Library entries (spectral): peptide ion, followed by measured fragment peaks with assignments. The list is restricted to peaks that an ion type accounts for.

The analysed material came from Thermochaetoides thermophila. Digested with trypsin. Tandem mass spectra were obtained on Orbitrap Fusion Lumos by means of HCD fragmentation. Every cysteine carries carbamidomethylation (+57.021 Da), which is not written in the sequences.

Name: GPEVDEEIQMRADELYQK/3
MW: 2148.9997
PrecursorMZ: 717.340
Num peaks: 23
199.108 98 internal PE-CO
227.103 136 internal PE
245.077 95 internal DE
256.129 145 a3
257.161 153 y2-H2O
258.145 250 y2-NH3
275.171 150 y2
284.124 709 b3
374.120 107 internal DEE
438.235 180 y3
551.319 77 y4
641.316 88 y10^2+
680.361 89 y5
697.858 145 y11^2+
698.335 115 y17^3+
762.379 155 y12^2+
826.900 314 y13^2+
875.901 91 y14-NH3^2+
884.414 999 y14^2+
933.948 661 y15^2+
989.463 183 y16-H2O^2+
998.469 420 y16^2+
1281.622 95 y10
Confidence: 0.99

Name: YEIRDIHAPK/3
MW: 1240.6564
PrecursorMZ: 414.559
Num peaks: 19
209.103 144 internal HA
226.155 324 y2-H2O
226.634 221 y4^2+
244.165 999 y2
251.150 85 internal IH
265.118 303 a2
283.177 229 y5^2+
293.113 98 b2
315.203 296 y3
385.220 125 internal IRD
452.261 116 y4
464.238 149 b7^2+
475.283 248 y8^2+
514.262 132 internal EIRD
530.799 108 y9-H2O^2+
539.805 372 y9^2+
677.326 492 b5
762.414 108 a6
790.411 187 b6
Confidence: 0.99